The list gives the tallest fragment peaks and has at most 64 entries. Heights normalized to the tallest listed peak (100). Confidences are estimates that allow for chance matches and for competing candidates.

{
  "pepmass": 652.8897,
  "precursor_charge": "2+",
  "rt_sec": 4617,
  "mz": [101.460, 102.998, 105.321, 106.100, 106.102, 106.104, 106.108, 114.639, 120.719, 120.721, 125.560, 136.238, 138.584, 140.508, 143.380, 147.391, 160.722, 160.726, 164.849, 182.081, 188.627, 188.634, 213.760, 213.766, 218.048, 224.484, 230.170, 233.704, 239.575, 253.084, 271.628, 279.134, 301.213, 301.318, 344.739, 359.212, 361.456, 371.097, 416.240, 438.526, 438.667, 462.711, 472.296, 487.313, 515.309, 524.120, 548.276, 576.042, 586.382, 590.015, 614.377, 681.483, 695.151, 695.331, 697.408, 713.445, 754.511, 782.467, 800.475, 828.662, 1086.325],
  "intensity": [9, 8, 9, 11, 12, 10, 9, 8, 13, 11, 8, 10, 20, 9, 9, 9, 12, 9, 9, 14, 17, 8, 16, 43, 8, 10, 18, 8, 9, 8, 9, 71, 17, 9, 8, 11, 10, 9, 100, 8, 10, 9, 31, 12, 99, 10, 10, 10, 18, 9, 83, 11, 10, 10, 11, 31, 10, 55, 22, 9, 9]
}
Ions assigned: 182.081 (y1 +Y), 279.134 (y2 +P), 301.213 (b1 +(tmt)-A), 416.240 (b2 +D), 515.309 (b3 +V), 614.377 (b4 +V), 713.445 (b5 +V), 800.475 (b6 +S), 782.467 (b6-H2O), 487.313 (a3), 586.382 (a4), 230.170 (whole tag)
Candidates, best first:
* (tmt)-ADVVVSLLPY | 99%
PTMs: a TMT 6/10/11-plex tag on the N-terminus; Calculated monoisotopic mass: 1303.7590 Da; Explained intensity: 50%; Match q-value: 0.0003; Measured neutral mass: 1303.765 Da; Specificity: one end was not made by the enzyme

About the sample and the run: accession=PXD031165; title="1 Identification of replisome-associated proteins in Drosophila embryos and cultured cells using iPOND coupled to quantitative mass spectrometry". The biological material was derived from Drosophila melanogaster. Sample details: material: whole embryos; time: 3-5 h after egg laying (post-MZT); extract: iPOND streptavidin pull-down of EdU-labelled nascent chromatin; multiplexed conditions: EdU pulse and thymidine chase replicates. Peptides were produced with trypsin as the protease. Fragmentation type: HCD.